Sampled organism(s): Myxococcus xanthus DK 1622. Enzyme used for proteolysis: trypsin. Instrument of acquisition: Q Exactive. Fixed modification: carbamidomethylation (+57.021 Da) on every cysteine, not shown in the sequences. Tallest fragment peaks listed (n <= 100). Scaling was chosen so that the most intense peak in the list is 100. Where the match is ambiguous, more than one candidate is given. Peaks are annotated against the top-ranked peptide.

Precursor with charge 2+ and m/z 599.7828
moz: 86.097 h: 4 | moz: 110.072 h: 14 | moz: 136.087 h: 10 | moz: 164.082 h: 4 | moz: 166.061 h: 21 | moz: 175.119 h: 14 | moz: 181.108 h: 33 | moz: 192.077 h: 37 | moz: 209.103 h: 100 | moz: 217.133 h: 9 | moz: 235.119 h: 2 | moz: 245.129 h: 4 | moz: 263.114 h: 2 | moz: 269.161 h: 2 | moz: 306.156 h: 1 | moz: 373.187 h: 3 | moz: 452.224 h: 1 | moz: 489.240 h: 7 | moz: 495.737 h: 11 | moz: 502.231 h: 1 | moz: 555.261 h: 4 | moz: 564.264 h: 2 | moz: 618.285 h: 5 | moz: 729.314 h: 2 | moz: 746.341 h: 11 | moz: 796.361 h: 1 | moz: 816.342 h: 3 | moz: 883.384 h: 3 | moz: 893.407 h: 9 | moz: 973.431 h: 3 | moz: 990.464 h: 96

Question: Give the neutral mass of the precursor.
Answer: Computed: 1197.551 Da. Method: (m/z − 1.00728) × 2.

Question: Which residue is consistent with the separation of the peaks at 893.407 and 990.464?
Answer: The residue matching the gap of 97.057 is proline (P), residue mass 97.053.

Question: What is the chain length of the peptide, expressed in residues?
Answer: 10 residues in total.

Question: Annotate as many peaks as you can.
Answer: 175.119 [y1 +R] | 489.240 [y4 +AQD] | 618.285 [y5 +E] | 746.341 [y6 +Q] | 893.407 [y7 +F] | 990.464 [y8 +P] | 495.737 [y8^2] | 564.264 [y9^2 +H] | 209.103 [b2 +AH] | 306.156 [b3 +P] | 729.314 [y6-NH3] | 973.431 [y8-NH3] | 555.261 [y9-H2O^2] | 181.108 [a2] | 217.133 [int(PF-CO)] | 235.119 [int(HP)] | 245.129 [int(PF)] | 373.187 [int(PFQ)] | 502.231 [int(PFQE)] | 110.072 [H immonium]

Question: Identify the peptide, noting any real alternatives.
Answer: AHPFQEAQDR
Probability correct: 0.99
Competing matches: none in contention